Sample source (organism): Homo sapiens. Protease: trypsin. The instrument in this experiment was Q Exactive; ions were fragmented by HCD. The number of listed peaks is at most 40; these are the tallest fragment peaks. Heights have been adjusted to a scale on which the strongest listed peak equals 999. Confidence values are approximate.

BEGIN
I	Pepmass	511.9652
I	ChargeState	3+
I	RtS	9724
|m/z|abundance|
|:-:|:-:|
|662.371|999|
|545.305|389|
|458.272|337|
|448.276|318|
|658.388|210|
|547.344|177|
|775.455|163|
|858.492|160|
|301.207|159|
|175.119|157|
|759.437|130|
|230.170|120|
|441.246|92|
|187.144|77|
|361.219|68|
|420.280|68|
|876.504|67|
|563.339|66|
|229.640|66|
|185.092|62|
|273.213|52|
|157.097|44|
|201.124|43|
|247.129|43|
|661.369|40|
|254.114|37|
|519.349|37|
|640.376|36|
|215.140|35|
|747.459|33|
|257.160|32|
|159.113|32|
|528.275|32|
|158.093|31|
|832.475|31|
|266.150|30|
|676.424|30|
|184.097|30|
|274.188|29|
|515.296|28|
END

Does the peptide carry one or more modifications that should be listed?
Yes, record a TMT 6/10/11-plex tag on the N-terminus.

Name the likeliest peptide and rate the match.
[+229.1629]-AFVDLTLSPSVR
Confidence: high, 99%

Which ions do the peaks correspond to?
y1+ = 175.12 | y2+ = 274.19 | y3+ = 361.22 | y4+ = 458.27 | y4++ = 229.64 | y5+ = 545.31 | y6+ = 658.39 | y7+ = 759.44 | b1+ = 301.21 | b2+ = 448.28 | b3+ = 547.34 | b4+ = 662.37 | b5+ = 775.46 | b6+ = 876.50 | y1-NH3+ = 158.09 | y2-NH3+ = 257.16 | y4-NH3+ = 441.25 | y5-NH3+ = 528.28 | y6-H2O+ = 640.38 | b6-H2O+ = 858.49 | a1+ = 273.21 | a2+ = 420.28 | a3+ = 519.35 | a5+ = 747.46 | int(SP-CO) = 157.10 | int(SP) = 185.09 | int(LT-CO) = 187.14 | int(LS) = 201.12 | int(LT) = 215.14 | tag ion = 230.17

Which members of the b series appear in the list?
b1, b2, b3, b4, b5 and b6.